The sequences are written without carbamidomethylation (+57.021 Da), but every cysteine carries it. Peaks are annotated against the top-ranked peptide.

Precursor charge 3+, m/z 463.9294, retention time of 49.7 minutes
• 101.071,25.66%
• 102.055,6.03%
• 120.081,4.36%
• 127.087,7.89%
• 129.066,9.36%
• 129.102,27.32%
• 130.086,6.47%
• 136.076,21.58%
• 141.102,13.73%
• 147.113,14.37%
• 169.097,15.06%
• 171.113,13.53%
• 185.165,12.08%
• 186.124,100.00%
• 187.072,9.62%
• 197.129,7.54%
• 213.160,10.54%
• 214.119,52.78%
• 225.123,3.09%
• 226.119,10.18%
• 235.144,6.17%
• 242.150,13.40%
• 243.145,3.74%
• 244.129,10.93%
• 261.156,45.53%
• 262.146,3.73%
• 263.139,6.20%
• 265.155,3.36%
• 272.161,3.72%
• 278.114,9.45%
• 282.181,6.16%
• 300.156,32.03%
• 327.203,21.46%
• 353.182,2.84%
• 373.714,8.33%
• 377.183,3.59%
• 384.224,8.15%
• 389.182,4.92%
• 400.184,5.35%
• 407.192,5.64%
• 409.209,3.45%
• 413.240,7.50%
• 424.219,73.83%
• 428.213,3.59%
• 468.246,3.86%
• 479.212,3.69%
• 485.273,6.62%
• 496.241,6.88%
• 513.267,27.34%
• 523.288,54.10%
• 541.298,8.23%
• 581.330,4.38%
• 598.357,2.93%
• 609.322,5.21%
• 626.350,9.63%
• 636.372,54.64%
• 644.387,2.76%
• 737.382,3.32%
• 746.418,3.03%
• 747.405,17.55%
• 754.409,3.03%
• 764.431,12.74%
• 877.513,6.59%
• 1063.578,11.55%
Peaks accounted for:
ion	m/z
imm Q	101.071
imm E	102.055
y(1)-18	129.102
y(1)-17	130.086
imm Y	136.076
y(1)	147.113
internal IG	171.113
internal VI-28	185.165
a(2)	186.124
internal GE	187.072
internal VI	213.160
b(2)	214.119
internal VY-28	235.144
internal LQ	242.150
y(2)-18	243.145
y(2)-17	244.129
y(2)	261.156
y(4)^2+	262.146
internal VY	263.139
internal YN	278.114
internal IGE	300.156
b(3)	327.203
internal VYN	377.183
b(4)	384.224
y(3)-17	407.192
internal IGEL	413.240
y(3)	424.219
internal GELQ	428.213
a(5)	485.273
b(5)-17	496.241
b(5)	513.267
y(4)	523.288
a(6)	598.357
b(6)-17	609.322
b(6)	626.350
y(5)	636.372
b(7)-17	737.382
y(6)-17	747.405
b(7)	754.409
y(6)	764.431
y(7)	877.513
y(9)	1063.578
Leading candidate: NVIGELQLVYNK
Match probability: 0.99
Could also be: nothing close
Mods: none; Chemical formula: C63H104N16O19; Calculated mass: 1388.7664 Da; Intensity explained: 85%; Bonds covered: 10 of 11; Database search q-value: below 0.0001; Source protein: ATP synthase gamma chain (atpG, Q0K5M6); Position in protein: 260-271; Taxon: Cupriavidus necator

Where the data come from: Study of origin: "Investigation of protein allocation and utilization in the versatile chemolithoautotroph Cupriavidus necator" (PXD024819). This sample is of Cupriavidus necator H16 origin. Sample details: strain: H16 (DSM 428); genome: GCA_000009285.2; material: whole cells; setting: chemostat steady state; medium: minimal medium, ammonium limitation (fructose carbon source); dilution rate: 0.25 per hour. Protease for the digest: trypsin. The instrument in this experiment was Q Exactive HF; ions were fragmented by HCD.